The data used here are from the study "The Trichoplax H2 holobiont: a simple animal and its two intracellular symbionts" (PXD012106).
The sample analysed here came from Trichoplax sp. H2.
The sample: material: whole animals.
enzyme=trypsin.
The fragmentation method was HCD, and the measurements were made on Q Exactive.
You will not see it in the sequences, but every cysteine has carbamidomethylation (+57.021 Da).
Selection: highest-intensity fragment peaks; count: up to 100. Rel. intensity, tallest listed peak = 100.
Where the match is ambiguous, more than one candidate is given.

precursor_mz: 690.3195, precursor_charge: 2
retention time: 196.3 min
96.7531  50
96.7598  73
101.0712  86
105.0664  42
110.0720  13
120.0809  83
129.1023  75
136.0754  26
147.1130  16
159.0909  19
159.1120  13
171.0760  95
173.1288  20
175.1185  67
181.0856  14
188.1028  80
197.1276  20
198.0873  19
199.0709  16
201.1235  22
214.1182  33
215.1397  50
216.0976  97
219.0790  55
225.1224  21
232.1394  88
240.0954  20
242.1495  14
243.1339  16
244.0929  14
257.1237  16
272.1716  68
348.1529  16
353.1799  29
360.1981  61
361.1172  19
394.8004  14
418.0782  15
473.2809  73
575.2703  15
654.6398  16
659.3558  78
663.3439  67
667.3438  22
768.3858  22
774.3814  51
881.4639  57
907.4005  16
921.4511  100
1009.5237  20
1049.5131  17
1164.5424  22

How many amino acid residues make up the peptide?
Peptide length = 11 residues.

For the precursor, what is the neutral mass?
Take the m/z, subtract 1.00728, multiply what remains by 2, and you get 1378.624 Da.

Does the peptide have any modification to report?
None.

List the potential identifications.
NTDQFDWIQGR (prob. 99%)

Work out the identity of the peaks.
175.1185 -> y1, 232.1394 -> y2, 360.1981 -> y3, 473.2809 -> y4, 659.3558 -> y5, 774.3814 -> y6, 921.4511 -> y7, 1049.5131 -> y8, 1164.5424 -> y9, 216.0976 -> b2, 198.0873 -> b2-H2O, 199.0709 -> b2-NH3, 188.1028 -> a2, 242.1495 -> int IQ, 244.0929 -> int DQ, 101.0712 -> imm Q, 120.0809 -> imm F, 159.0909 -> imm W

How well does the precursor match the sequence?
The expected m/z is 690.3206, making the error -1.5 ppm.

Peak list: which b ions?
b2.

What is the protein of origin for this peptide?
MAM domain-containing protein (TRIADDRAFT_59473, B3S5T9, Trichoplax adhaerens), residues 1887 to 1897.